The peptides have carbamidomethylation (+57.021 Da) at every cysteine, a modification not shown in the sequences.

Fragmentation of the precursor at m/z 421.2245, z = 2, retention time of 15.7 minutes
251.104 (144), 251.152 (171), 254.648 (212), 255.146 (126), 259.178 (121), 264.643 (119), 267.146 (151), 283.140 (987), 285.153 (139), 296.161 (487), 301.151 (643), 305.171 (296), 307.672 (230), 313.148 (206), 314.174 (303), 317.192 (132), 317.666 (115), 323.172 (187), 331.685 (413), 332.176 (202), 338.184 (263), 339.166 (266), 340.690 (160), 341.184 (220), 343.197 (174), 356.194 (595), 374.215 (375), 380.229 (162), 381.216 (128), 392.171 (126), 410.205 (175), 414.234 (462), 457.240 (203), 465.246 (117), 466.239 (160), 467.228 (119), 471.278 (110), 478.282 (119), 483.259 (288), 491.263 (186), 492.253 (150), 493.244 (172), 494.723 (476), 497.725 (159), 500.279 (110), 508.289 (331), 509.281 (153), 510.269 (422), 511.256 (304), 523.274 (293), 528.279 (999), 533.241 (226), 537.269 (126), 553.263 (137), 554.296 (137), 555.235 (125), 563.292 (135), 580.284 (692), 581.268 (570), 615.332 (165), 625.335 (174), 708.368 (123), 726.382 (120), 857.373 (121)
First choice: ATQLNPTP
Estimated probability: 95%
Alternative assignments: nothing close
Modified residues: none
Formula: C36H60N10O13
Bonds covered: 5 of 7
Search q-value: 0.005
Taxon: Myxococcus xanthus
Cleavage: one end was not made by the enzyme
Ion assignments: b5 at 528.279, b3-H2O at 283.140, b3 at 301.151, int QLN at 356.194, y3-H2O at 296.161, b4 at 414.234, b5-H2O at 510.269, b5-NH3 at 511.256, y3 at 314.174, int TQLN at 457.240, y4-H2O at 410.205, int TQL at 343.197, b6 at 625.335, b7-H2O at 708.368, b7 at 726.382

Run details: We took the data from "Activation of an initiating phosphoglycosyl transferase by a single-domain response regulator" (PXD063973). Species of origin: Myxococcus xanthus DK 1622. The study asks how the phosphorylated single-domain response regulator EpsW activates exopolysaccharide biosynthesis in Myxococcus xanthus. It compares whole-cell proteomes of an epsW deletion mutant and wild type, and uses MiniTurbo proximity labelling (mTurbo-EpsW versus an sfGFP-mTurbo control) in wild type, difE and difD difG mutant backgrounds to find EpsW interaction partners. The sample: strain: DK1622 background; material: cells. Proteins were cut into peptides with trypsin. MS2 spectra: HCD, acquired on Orbitrap Exploris 480.